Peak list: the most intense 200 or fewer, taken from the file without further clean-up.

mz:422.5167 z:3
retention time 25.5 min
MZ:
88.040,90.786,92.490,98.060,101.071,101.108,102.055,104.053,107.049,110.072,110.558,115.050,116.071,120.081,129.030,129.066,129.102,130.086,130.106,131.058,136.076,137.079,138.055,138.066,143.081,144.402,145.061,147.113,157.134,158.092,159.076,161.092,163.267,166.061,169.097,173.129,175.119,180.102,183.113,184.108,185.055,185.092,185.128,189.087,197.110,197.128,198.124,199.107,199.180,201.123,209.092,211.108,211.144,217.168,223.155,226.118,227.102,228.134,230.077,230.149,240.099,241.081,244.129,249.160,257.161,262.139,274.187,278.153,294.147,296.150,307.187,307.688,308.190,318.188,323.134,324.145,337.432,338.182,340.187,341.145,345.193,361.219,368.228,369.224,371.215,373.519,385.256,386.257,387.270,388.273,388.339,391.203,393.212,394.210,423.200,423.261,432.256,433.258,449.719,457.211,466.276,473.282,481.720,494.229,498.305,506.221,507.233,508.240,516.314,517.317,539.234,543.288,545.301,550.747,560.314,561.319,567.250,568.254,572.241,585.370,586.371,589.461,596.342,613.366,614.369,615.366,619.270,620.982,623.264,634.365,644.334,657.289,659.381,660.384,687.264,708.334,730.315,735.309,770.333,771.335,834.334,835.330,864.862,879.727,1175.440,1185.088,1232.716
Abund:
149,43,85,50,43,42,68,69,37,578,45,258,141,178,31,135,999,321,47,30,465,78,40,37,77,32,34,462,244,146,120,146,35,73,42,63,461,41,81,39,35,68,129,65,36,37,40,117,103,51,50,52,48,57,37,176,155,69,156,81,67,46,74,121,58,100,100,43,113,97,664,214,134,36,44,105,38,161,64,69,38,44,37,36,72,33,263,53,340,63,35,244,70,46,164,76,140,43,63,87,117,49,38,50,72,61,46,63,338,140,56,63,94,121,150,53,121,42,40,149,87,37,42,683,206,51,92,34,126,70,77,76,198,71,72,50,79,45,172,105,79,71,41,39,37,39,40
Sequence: TSDKFDDYM[Oxidation]K (0.99)
Modified residues: oxidation on M9 | Elemental formula: C54H80N12O21S | Intensity explained: 26% | Backbone bonds with an ion: 8 of 9 | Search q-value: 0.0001 | Precursor neutral mass: 1264.528 Da
Interpreted peaks:
147.113	y1
294.147	y2
457.211	y3
572.241	y4
687.264	y5
834.334	y6
481.720	y7²⁺
539.234	y8²⁺
189.087	b2
129.102	y1-H2O
130.086	y1-NH3
230.149	y2-CH4SO
393.212	y3-CH4SO
508.240	y4-CH4SO
623.264	y5-CH4SO
770.333	y6-CH4SO
449.719	y7-CH4SO²⁺
507.233	y8-CH4SO²⁺
161.092	a2
88.040	imm(D)
101.108	imm(K)
104.053	imm(M)
120.081	imm(F)
136.076	imm(Y)
130.106	y1-H2O iso1
137.079	imm(Y) iso1
771.335	y6-CH4SO iso1
835.330	y6 iso1

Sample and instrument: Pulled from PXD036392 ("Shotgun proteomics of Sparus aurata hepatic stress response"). Species: Sparus aurata. Experimental condition: material: liver; trial: hypoxia; time: 48 h. Peptides were produced with trypsin as the protease. Instrument used: Q Exactive.